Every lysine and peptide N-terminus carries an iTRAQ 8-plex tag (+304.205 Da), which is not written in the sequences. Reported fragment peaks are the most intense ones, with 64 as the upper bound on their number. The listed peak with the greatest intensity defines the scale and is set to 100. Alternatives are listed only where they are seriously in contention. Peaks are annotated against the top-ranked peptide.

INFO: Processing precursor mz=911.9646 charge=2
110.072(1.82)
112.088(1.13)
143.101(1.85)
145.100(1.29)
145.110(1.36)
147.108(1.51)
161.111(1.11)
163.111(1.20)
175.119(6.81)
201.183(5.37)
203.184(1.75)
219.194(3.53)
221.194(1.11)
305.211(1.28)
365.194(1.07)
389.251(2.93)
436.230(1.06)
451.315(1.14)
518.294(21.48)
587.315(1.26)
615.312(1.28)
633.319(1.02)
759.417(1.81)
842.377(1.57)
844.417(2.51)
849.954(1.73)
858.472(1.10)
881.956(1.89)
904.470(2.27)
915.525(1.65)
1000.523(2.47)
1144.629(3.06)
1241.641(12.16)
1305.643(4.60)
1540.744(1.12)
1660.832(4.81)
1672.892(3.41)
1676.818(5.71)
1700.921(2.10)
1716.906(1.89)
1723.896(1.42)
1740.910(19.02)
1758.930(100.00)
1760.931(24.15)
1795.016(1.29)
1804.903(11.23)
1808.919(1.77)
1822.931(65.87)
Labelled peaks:
y1 +R: 175.119
y3 +IT: 389.251
y4 +E: 518.294
y5 +N[Deamidated]: 633.319
y8 +PGG: 844.417
y9 +R: 1000.523
b9: 1305.643
y5-H2O: 615.312
b4-CH4SO: 759.417
b5-CH4SO: 915.525
b9-CH4SO: 1241.641
precursor: 1822.931
immonium R-NH3: 112.088
intact tag: 305.211
Interpretation: M[Oxidation]ELERPGGN[Deamidated]EITR
ID confidence: 0.80
Neutral mass: 1821.915 Da

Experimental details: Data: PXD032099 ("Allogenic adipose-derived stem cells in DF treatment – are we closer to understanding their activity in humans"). Species sampled: Homo sapiens. The sample: material: wound scraping; clinical group: neuropathic diabetic foot ulcer. For digestion, trypsin was used. Which instrument? Q Exactive. These are deconvoluted peaks, so an ion of higher charge, the precursor included, can appear at its 1+ m/z.